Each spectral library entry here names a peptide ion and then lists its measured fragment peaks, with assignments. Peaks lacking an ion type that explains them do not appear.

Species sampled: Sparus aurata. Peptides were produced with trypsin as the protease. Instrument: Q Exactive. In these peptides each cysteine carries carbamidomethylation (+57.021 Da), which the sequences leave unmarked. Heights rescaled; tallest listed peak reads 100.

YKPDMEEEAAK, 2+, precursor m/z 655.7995
129.1022 100 y(1)-H2O
130.0862 5 y(1)-NH3
136.0755 8 Y immonium
147.1126 9 y(1)
275.1386 5 b(2)-NH3
289.1867 4 y(3)
292.1652 12 b(2)
418.2287 3 y(4)
473.1689 3 PDME internal
510.2217 9 y(9)++
547.2719 4 y(5)
574.2672 3 y(10)++
602.2113 3 PDMEE internal
676.3117 3 y(6)
731.2527 4 PDMEEE internal
807.3550 7 y(7)
922.3819 5 y(8)
1019.4327 45 y(9)
How sure: 99%

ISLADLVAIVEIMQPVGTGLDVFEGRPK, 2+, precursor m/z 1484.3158
413.2404 9 LADL internal
457.2884 18 y(4)
482.2612 21 b(5)-H2O
500.2723 19 b(5)
585.3611 10 a(6)
595.3459 8 b(6)-H2O
613.3536 11 b(6)
694.4125 18 b(7)-H2O
712.4219 13 b(7)
733.3988 8 y(6)
765.4508 20 b(8)-H2O
783.4601 47 b(8)
832.4648 34 y(7)
896.5480 28 b(9)
995.6122 16 b(10)
1117.6024 10 y(10)
1124.6537 22 b(11)
1218.6489 10 y(11)
1275.6654 19 y(12)
1453.7772 8 y(14)-H2O
1471.7878 100 y(14)
1582.8279 24 y(15)-NH3
1599.8413 27 y(15)
1730.8882 51 y(16)
1843.9705 22 y(17)
1973.0078 28 y(18)
2072.0869 40 y(19)
2185.1699 14 y(20)
2186.1797 27 y(20) isotope
2256.2080 18 y(21)
2355.2710 9 y(22)
How sure: 99%

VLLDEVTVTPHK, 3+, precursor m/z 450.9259
102.0552 19 E immonium
110.0714 97 H immonium
129.1021 84 y(1)-H2O
130.0862 34 y(1)-NH3
147.1126 56 y(1)
173.1281 40 VT-CO internal
183.1126 14 VT-H2O internal
185.1646 100 a(2)
201.1228 36 VT internal
207.1234 15 PH-CO internal
213.1592 53 b(2)
217.0816 17 DE-CO internal
229.1178 61 LD internal
235.1183 61 PH internal
245.0762 47 DE internal
266.1603 28 y(2)-H2O
284.1710 41 y(2)
344.1442 34 DEV internal
358.1597 40 LDE internal
363.2124 13 y(3)-H2O
381.2236 96 y(3)
464.2628 22 y(4)-H2O
482.2703 24 y(4)
581.3376 27 y(5)
682.3860 76 y(6)
781.4541 20 y(7)
1025.5223 14 y(9)
How sure: 99%

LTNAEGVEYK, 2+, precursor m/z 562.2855
84.0448 8 E-H2O immonium
84.0811 25 K-NH3 immonium
86.0968 100 L/I immonium
87.0556 12 N immonium
102.0551 9 E immonium
129.1021 26 y(1)-H2O
130.0859 12 y(1)-NH3
136.0753 14 Y immonium
147.1124 15 y(1)
158.0918 7 NA-CO internal
186.0868 7 NA internal
187.1436 40 a(2)
197.1277 7 b(2)-H2O
215.1384 22 b(2)
216.0973 6 TN internal
287.1342 6 TNA internal
310.1753 26 y(2)
311.1707 6 b(3)-H2O
421.2063 13 y(3)-H2O
439.2172 7 y(3)
595.3080 18 y(5)
706.3380 5 y(6)-H2O
724.3481 13 y(6)
795.3859 14 y(7)
909.4236 12 y(8)
How sure: 99%